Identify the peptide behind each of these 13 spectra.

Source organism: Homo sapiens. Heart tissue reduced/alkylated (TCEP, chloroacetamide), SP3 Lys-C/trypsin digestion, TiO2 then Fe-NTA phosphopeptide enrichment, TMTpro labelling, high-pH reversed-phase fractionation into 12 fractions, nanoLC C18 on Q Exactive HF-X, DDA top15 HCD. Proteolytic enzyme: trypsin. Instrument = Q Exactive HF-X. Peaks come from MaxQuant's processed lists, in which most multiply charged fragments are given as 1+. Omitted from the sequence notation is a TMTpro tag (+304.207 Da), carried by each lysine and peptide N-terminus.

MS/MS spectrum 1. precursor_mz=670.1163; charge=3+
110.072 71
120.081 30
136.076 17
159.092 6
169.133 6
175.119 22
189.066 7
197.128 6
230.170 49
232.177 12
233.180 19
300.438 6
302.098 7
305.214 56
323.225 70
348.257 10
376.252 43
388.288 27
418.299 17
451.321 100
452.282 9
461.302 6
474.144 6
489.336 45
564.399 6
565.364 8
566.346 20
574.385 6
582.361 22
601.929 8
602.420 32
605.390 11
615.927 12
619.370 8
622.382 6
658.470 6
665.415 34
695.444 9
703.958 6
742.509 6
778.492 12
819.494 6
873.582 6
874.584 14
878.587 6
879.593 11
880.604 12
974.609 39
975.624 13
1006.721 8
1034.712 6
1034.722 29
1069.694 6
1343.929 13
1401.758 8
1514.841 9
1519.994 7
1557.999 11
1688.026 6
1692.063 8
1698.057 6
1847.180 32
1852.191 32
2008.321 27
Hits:
- AIIKPVIVDK - 99%
Labelled peaks:
y1 451.321
intact tag 305.214
b2 489.336
b1 376.252
y3 665.415
b3 602.420
b4 1034.722
y2 566.346
b7 1343.929
y4 778.492
b6++ 615.927
a1 348.257
a4 1006.721
y8 1519.994
y7++ 703.958

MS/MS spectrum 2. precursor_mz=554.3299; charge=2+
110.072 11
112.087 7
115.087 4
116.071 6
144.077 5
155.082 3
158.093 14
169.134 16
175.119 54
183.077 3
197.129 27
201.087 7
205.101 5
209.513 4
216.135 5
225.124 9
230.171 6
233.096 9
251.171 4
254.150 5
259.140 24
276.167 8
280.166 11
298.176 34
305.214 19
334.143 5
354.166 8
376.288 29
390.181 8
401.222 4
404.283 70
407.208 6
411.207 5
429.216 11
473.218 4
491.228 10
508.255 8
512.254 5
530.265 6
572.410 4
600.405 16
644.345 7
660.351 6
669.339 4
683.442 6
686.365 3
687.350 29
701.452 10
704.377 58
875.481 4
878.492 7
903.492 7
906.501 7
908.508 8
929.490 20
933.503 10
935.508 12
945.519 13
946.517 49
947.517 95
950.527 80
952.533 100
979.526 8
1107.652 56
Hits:
- VPVTMTR - 95%
Labelled peaks:
b1 404.283
y6 704.377
parent 1107.652
y1 175.119
int PVT 298.176
a1 376.288
y6-NH3 687.350
y2-NH3 259.140
intact tag 305.214
b3 600.405
y1-NH3 158.093
int PVTM 429.216
int PVT-H2O 280.166
y4-NH3 491.228
b4 701.452
y3-NH3 390.181
y4 508.255
y2 276.167
imm. R-NH3 112.087
b4-H2O 683.442
y3 407.208
int PVTMT 530.265
int TMT 334.143
a3 572.410
y6-H2O 686.365

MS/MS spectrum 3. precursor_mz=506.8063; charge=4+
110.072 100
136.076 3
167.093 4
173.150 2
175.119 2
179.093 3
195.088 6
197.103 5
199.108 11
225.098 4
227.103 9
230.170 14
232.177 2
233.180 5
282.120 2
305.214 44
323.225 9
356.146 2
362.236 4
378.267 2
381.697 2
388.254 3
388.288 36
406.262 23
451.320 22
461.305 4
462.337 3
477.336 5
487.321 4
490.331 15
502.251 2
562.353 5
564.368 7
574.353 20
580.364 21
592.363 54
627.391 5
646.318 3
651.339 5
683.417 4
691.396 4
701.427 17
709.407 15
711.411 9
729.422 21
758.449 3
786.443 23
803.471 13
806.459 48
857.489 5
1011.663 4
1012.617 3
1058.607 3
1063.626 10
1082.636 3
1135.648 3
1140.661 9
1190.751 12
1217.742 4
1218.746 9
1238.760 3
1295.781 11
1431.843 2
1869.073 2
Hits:
- TVSHGKPEEK - 99%
Labelled peaks:
imm. H 110.072
b3 592.363
y4 806.459
intact tag 305.214
b1 406.262
b5 786.443
y1 451.320
b4 729.422
y2 580.364
b3-H2O 574.353
a4 701.427
int GK 490.331
y3 709.407
a6 1190.751
int PE-CO 199.108
y6 1295.781
b4-H2O 711.411
int PE 227.103
b6 1218.746
a3 564.368
int HG 195.088
int HGK 627.391
int SH-CO 197.103
y2-H2O 562.353
a2 477.336
int SH 225.098
b2-H2O 487.321
y3-H2O 691.396
int HG-CO 167.093
y5 1238.760
a5 758.449
int GK-CO 462.337
a1 378.267
int SHG 282.120
int PEE 356.146

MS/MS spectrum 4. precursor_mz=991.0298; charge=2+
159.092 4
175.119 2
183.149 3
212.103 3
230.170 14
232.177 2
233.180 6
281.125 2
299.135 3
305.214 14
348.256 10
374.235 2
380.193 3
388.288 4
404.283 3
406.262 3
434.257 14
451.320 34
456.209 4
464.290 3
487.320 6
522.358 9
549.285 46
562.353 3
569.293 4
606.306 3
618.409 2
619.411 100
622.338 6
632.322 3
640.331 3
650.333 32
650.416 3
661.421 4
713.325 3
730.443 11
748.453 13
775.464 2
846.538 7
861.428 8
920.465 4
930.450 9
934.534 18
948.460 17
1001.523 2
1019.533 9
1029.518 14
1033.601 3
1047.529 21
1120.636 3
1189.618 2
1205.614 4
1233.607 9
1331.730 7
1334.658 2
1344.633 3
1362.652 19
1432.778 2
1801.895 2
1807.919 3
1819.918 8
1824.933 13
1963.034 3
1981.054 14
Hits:
- EDTPNSVWEPAK - 99%
Labelled peaks:
y3 619.411
b2 549.285
y1 451.320
b3 650.333
b7 1047.529
b9 1362.652
y5 934.534
b6 948.460
parent 1981.054
b1 434.257
b7-H2O 1029.518
intact tag 305.214
y4 748.453
y4-H2O 730.443
y2 522.358
b6-H2O 930.450
b8 1233.607
a7 1019.533
b5 861.428
y9 1331.730
a3 622.338
a6 920.465
a8 1205.614
imm. W 159.092
int PNSVWE 713.325
a1 406.262
b3-H2O 632.322
b9-H2O 1344.633
y7 1120.636
y6 1033.601
int PNS 299.135
int PN 212.103
y10 1432.778
a9 1334.658
int PNS-H2O 281.125

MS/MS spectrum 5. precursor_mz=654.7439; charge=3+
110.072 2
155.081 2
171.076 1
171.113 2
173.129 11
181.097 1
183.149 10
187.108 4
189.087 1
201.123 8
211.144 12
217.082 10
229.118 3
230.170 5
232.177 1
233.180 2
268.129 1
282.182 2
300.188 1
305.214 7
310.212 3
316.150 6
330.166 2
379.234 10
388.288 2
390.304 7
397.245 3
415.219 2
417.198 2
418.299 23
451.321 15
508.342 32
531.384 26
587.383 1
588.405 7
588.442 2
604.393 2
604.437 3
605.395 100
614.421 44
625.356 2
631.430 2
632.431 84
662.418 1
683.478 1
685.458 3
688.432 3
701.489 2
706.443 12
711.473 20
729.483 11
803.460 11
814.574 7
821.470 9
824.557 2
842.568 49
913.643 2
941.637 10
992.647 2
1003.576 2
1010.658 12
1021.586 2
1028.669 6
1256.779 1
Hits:
- ILTPLVSLDTPGK - 99%
Labelled peaks:
y3 605.395
b3 632.431
b5 842.568
b3-H2O 614.421
y2 508.342
b2 531.384
b1 418.299
b4-H2O 711.473
y1 451.321
y4 706.443
b7-H2O 1010.658
int PL 211.144
int SL-CO 173.129
b4 729.483
y5-H2O 803.460
int PL-CO 183.149
int DT 217.082
b6 941.637
y5 821.470
int SL 201.123
a1 390.304
a5 814.574
intact tag 305.214
int SLD 316.150
b7 1028.669
int VS 187.108
int PLV 310.212
y4-H2O 688.432
int LD 229.118
int PLVS 397.245
a3 604.437
y7-H2O 1003.576
a4 701.489
int VSLD 415.219
int LDT 330.166
int PLVSLD 625.356
y7 1021.586
a6 913.643
b5-H2O 824.557
int PG 155.081
int SLDT 417.198
b9 1256.779
int DT-CO 189.087
y3-H2O 587.383

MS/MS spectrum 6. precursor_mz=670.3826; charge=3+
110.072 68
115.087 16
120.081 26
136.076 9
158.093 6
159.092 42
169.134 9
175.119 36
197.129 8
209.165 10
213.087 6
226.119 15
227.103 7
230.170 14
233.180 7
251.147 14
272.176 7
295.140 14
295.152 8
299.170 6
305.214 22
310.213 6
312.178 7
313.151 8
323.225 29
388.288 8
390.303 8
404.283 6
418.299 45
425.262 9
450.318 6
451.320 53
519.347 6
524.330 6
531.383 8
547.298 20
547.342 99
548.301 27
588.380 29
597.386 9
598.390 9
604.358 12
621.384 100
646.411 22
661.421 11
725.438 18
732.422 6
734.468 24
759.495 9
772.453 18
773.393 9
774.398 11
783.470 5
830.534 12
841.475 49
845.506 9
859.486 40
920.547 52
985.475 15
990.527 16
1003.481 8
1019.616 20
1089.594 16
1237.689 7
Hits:
- LEPQSMVWLPVLHR - 99%
Labelled peaks:
y5 621.384
b2 547.342
imm. H 110.072
y7 920.547
b5-H2O 841.475
b1 418.299
imm. W 159.092
b5 859.486
y1 175.119
y6 734.468
intact tag 305.214
y8 1019.616
b4 772.453
b6 990.527
b7 1089.594
int PQ 226.119
int PQS-H2O 295.140
y5-NH3 604.358
int PV-CO 169.134
y3 425.262
y2-NH3 295.152
a1 390.303
int PV 197.129
int PQS 313.151
y10 1237.689
int EP 227.103
y2 312.178
a2 519.347
y1-NH3 158.093
y4 524.330
int LPV 310.213

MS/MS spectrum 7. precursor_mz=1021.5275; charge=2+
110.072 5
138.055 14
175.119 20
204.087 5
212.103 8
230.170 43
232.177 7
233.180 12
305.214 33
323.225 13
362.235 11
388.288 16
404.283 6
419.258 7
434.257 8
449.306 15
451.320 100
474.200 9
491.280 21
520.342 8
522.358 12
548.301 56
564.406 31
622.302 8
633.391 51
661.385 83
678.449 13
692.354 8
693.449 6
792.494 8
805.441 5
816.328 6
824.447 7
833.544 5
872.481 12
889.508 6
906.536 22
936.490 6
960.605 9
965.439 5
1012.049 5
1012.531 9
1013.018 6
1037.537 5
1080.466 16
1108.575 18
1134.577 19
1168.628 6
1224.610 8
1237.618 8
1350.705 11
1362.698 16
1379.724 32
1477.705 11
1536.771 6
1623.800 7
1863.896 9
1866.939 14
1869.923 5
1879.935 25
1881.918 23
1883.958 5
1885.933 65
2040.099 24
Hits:
- NSGELEATSAFLASGQR - 90%
Labelled peaks:
intact tag 305.214
y1 175.119
y11 1108.575
y13 1350.705
parent-H2O++ 1012.531
y12 1237.618
b4 692.354
y16 1623.800
b1 419.258
y15 1536.771
y9 936.490
parent-NH3++ 1013.018
y10 1037.537
b5 805.441

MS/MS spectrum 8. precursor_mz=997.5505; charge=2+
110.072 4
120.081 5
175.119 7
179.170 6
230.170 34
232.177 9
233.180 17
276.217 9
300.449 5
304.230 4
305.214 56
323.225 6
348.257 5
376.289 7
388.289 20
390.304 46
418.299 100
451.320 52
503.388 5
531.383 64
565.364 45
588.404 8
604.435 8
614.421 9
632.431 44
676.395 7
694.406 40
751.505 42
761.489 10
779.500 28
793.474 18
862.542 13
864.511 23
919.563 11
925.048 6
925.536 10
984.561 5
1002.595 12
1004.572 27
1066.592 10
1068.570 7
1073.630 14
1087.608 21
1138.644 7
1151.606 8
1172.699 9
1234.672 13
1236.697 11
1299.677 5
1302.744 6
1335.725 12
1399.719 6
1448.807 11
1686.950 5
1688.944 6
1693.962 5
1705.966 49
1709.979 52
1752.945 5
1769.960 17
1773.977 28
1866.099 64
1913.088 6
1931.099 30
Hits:
- LLTFM[+15.9949]GM[+15.9949]AVENK - 99%
Labelled peaks:
b1 418.299
b2 531.383
intact tag 305.214
y1 451.320
a1 390.304
y2 565.364
b3 632.431
a4 751.505
y3 694.406
b4 779.500
y7-CH4SO 1004.572
y5 864.511
y4 793.474
b5-CH4SO 862.542
b9-CH4SO 1236.697
b6-CH4SO 919.563
b7-CH4SO 1066.592
b4-H2O 761.489
b3-H2O 614.421
a3 604.435
y8-CH4SO 1151.606
y7 1068.570
y3-H2O 676.395
y10-CH4SO 1399.719
a2 503.388
imm. F 120.081

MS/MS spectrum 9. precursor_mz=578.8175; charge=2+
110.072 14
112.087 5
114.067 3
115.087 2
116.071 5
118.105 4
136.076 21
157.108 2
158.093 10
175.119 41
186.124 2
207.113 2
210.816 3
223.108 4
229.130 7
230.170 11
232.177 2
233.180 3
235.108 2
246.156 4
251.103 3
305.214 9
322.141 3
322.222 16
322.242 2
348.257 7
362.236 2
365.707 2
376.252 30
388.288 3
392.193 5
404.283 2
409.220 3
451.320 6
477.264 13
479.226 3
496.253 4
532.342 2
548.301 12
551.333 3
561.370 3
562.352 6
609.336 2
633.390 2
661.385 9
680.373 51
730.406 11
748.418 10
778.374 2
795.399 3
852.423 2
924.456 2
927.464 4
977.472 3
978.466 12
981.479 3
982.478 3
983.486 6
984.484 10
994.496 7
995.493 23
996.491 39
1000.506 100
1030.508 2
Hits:
- GDAISYAR - 99%
Labelled peaks:
y6 680.373
y1 175.119
imm. Y 136.076
b2 477.264
b3 548.301
b5-H2O 730.406
b5 748.418
y1-NH3 158.093
intact tag 305.214
b4 661.385
y2-NH3 229.130
imm. R-NH3 112.087
y3-NH3 392.193
y2 246.156
y4 496.253
int SYA 322.141
y3 409.220
y4-NH3 479.226
y7 795.399
y1-H2O 157.108
b1 362.236
a4 633.390
y5 609.336
y7-NH3 778.374

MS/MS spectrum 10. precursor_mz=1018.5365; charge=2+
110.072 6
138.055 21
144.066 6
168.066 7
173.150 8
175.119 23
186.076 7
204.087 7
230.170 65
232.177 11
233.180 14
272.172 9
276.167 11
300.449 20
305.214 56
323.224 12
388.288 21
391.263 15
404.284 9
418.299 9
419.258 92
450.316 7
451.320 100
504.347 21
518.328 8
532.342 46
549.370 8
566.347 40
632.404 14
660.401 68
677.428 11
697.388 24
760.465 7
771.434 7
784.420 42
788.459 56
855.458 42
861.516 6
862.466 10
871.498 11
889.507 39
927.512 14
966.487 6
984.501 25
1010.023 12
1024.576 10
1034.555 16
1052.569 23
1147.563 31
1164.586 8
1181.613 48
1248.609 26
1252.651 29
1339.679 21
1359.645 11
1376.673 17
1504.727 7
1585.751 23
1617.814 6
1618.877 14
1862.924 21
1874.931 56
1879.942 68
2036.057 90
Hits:
- NLQQTYEASMDK - 99%
Labelled peaks:
y1 451.320
b1 419.258
parent 2036.057
b3 660.401
intact tag 305.214
b4 788.459
b7 1181.613
b2 532.342
y4 784.420
y5 855.458
y2 566.347
b5 889.507
y7 1147.563
b8 1252.651
y8 1248.609
y6 984.501
y3 697.388
b6 1052.569
b11 1585.751
a2 504.347
b9 1339.679
y9 1376.673
b6-H2O 1034.555
a1 391.263
a3 632.404
parent-NH3++ 1010.023
y9-NH3 1359.645
b5-H2O 871.498
a6 1024.576
b7-NH3 1164.586
a4 760.465
y10 1504.727
b4-NH3 771.434
y6-H2O 966.487
y11 1617.814
a5 861.516

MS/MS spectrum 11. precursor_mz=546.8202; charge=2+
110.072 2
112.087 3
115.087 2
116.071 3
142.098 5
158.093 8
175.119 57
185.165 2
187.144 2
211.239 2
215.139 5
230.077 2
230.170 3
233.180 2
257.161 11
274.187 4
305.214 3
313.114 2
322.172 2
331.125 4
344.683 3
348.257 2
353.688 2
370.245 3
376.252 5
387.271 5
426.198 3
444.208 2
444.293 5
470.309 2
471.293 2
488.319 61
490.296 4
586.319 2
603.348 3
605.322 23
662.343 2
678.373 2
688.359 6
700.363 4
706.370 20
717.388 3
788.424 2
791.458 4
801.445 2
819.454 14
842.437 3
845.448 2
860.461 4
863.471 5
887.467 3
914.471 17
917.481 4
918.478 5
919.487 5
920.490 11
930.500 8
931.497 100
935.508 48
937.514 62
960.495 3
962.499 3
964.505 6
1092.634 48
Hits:
- ANDTLVR - 99%
Labelled peaks:
y4 488.319
y1 175.119
parent 1092.634
b3 605.322
b4 706.370
b5 819.454
y2-NH3 257.161
y1-NH3 158.093
b4-H2O 688.359
y3 387.271
b1 376.252
y2 274.187
a5 791.458
y6-NH3 700.363
int NDT 331.125
b2 490.296
imm. R-NH3 112.087
intact tag 305.214
y6 717.388
y3-NH3 370.245
y5 603.348
y4-H2O 470.309
int NDT-H2O 313.114
b5-H2O 801.445
y5-NH3 586.319
a4 678.373
a1 348.257
int NDTL 444.208
y4-NH3 471.293

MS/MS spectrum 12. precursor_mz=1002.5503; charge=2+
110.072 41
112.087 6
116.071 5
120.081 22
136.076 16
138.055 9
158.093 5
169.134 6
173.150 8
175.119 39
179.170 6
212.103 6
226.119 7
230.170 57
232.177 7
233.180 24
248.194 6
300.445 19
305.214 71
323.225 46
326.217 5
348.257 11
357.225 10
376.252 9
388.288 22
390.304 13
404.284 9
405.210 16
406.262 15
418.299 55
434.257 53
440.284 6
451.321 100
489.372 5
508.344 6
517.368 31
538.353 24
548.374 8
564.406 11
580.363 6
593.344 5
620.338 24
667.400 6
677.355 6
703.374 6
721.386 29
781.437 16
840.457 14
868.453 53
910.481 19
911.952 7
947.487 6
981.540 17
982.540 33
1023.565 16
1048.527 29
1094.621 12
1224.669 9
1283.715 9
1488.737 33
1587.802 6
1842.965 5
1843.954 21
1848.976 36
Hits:
- EWTFIIENESK - 99%
Labelled peaks:
y1 451.321
intact tag 305.214
b4 868.453
b1 434.257
b3 721.386
b2 620.338
y2 538.353
imm. F 120.081
y5 910.481
b5 981.540
y6 1023.565
y4 781.437
a1 406.262
a4 840.457
b6 1094.621
y8 1283.715
b3-H2O 703.374
y3 667.400

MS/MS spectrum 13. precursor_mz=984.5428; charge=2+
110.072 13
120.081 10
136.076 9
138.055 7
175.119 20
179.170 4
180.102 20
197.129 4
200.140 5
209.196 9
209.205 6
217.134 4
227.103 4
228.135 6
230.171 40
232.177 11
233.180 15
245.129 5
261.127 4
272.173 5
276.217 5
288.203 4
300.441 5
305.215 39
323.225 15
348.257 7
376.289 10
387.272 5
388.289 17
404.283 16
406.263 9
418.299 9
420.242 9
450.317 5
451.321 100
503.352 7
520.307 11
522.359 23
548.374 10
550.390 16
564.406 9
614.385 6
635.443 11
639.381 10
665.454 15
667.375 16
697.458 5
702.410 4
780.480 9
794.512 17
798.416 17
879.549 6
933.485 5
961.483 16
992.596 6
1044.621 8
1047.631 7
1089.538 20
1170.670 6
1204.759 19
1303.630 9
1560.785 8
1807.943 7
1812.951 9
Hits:
- TNFMYQVDTLK - 99%
Labelled peaks:
y1 451.321
intact tag 305.215
b6 1089.538
b4 798.416
b5 961.483
b3 667.375
y3 665.454
b2 520.307
imm. F 120.081
a3 639.381
b1 406.263
y4 780.480
imm. Y 136.076
y2 564.406
b8 1303.630
y5 879.549
y7 1170.670
a5 933.485